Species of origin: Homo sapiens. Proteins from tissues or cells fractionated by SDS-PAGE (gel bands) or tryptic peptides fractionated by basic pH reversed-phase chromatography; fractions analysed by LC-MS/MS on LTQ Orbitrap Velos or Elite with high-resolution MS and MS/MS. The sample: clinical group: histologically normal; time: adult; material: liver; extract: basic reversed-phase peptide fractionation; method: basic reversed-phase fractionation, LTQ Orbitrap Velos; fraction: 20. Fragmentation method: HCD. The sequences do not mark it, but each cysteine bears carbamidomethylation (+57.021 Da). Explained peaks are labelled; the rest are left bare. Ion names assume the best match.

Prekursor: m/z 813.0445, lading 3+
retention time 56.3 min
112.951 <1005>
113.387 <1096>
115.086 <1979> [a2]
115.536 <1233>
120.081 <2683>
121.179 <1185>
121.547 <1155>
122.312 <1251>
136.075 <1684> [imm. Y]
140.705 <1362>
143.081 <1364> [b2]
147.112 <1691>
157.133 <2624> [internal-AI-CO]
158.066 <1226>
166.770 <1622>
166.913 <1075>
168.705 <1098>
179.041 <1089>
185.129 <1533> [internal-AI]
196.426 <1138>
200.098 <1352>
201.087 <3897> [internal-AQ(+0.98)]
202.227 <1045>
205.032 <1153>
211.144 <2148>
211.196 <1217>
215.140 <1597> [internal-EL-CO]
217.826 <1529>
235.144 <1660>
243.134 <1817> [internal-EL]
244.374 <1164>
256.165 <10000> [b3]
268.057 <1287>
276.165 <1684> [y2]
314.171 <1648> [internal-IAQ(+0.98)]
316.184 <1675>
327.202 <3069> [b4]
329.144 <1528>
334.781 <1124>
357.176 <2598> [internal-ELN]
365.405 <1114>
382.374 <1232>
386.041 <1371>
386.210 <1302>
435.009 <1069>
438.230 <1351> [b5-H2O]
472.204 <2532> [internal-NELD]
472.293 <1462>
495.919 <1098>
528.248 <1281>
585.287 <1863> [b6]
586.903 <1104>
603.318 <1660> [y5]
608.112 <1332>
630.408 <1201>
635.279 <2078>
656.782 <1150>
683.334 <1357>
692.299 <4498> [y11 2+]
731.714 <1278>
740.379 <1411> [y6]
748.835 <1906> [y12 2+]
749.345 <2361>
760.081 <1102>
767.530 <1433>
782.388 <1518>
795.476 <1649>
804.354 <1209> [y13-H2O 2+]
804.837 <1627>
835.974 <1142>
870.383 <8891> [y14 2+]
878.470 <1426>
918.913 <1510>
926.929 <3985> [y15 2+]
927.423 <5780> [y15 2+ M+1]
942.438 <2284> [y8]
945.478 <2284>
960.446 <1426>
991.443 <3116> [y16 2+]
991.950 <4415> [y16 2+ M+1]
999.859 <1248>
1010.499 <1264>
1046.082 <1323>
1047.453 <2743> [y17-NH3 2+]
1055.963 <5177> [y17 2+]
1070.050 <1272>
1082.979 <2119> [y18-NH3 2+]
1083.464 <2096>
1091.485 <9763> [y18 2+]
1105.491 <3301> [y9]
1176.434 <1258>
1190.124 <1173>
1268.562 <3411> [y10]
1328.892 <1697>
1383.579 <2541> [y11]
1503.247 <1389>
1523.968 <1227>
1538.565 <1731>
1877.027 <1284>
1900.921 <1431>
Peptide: AAIAQ(+0.98)ELNELDYYDSHNVNTR
Confidence in the match: secure, 99%
Formula: C104H157N29O39 | Bond coverage: 14 of 20 | Observed mass: 2436.112 Da